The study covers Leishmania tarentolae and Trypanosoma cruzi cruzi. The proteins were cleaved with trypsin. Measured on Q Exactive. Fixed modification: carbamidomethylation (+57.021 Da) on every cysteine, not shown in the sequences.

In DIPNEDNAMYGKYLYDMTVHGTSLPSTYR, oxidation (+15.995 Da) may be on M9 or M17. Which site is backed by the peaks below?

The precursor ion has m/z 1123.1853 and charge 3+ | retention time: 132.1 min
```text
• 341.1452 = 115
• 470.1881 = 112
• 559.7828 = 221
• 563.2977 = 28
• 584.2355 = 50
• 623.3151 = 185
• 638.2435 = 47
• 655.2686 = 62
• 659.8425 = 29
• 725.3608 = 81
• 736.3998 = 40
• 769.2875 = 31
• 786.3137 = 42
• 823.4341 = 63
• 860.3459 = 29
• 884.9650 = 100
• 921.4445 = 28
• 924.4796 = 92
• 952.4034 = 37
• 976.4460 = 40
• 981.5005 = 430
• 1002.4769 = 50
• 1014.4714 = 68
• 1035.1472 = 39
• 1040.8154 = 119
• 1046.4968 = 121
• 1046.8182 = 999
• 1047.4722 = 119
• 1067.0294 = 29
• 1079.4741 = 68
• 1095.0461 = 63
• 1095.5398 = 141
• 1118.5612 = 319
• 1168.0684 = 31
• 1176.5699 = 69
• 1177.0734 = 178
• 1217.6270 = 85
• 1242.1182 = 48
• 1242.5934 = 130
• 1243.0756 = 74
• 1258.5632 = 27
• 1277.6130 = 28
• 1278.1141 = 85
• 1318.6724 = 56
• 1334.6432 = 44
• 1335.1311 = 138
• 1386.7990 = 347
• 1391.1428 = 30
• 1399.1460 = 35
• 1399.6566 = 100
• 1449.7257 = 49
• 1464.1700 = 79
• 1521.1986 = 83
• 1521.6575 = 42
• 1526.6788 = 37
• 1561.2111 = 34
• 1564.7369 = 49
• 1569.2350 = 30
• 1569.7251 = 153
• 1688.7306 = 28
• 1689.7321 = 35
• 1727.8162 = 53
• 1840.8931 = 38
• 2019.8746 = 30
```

ion(s): y13^2 at 725.3608, y19^2 at 1095.0461 and y20^2 at 1176.5699 | fits: M9 | does not fit: M17. The position is M9, as in DIPNEDNAM[Oxidation]YGKYLYDMTVHGTSLPSTYR.

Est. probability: 95%
Interpreted peaks:
int PNE 341.1452
y10^2 559.7828
y5 623.3151
y12^2 659.8425
y13^2 725.3608
y6 736.3998
y7 823.4341
y8 924.4796
b9-CH4SO 952.4034
y9 981.5005
y17^2 1002.4769
y19^2 1095.0461
y19^2+i 1095.5398
y10 1118.5612
y20-NH3^2 1168.0684
y20^2 1176.5699
y20^2+i 1177.0734
y11 1217.6270
y12 1318.6724
y24-H2O^2 1391.1428
y13 1449.7257
y27-H2O^2 1561.2111
y14 1564.7369
y15 1727.8162
y16 1840.8931